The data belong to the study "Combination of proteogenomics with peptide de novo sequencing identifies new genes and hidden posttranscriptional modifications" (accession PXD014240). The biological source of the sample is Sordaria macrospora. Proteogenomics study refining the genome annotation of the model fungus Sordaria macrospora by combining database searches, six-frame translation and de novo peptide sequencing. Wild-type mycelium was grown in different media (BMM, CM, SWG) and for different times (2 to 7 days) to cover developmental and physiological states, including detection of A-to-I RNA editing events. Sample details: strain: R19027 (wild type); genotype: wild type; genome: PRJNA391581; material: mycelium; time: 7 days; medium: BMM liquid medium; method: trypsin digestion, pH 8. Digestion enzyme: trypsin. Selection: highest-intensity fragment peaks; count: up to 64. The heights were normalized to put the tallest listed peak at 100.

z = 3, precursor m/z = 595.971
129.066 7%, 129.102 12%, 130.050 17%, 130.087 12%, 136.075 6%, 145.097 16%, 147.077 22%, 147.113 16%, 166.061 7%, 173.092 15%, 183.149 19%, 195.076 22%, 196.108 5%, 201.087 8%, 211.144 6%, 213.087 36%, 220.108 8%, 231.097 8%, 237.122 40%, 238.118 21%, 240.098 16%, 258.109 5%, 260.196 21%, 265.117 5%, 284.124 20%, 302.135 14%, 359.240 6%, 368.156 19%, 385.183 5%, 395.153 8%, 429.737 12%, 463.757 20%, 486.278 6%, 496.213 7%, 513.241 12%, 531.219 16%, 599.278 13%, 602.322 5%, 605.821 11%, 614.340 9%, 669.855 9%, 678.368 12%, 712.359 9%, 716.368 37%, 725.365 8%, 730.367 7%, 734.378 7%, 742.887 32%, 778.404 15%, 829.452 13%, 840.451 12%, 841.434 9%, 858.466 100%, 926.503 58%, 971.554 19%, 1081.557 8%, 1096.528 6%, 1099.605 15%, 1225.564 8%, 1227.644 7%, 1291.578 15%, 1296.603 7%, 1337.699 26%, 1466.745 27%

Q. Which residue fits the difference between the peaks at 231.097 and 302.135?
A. The gap equals 71.038 and corresponds to alanine (A), which has a residue mass of 71.037.

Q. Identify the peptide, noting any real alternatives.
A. (+42.01)-STAEQQQLPSREELK
P(correct): 0.99

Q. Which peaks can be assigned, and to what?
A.
129.102	y1-H2O
130.050	b1
130.087	y1-NH3
145.097	internal TA-CO
147.113	y1
173.092	internal TA
183.149	internal LP-CO
201.087	internal AE
211.144	internal LP
213.087	b2-H2O
231.097	b2
240.098	internal EQ-H2O
258.109	internal EQ
260.196	y2
284.124	b3-H2O
302.135	b3
385.183	internal QQQ
429.737	y7^2+
486.278	y8^2+
599.278	internal PSREE
605.821	y10-NH3^2+
614.340	y10^2+
669.855	y11-NH3^2+
678.368	y11^2+
712.359	internal PSREEL
734.378	y12-NH3^2+
742.887	y12^2+
778.404	y13^2+
840.451	y7-H2O
841.434	y7-NH3
858.466	y7
971.554	y8
1099.605	y9
1466.745	y12-H2O
Probable co-eluting peptide: TYPINQDIAR, 2+, precursor 595.81. Ions: b2 265.117, y3 359.240, y5 602.322, y6 716.368, y7 829.452, y8 926.503